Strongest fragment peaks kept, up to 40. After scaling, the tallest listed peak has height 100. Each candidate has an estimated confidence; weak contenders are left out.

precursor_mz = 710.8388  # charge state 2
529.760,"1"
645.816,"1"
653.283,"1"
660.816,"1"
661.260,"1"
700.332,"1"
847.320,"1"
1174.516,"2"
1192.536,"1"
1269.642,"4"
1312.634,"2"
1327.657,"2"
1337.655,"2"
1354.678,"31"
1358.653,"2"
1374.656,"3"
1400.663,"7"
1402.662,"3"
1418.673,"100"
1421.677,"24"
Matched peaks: 1174.52: y10-H2O, 1192.54: y10
ID: IDSSTKPC[+57.0215]PQC[+57.0215]K (confidence 60%); alternatively something unlisted (confidence 40%)

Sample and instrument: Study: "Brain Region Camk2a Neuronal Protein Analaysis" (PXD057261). Species sampled: Mus musculus. Sample details: extract: BONCAT-labelled protein enrichment (DBCO beads). Peptides were generated by digestion with trypsin. Data were collected on timsTOF Pro.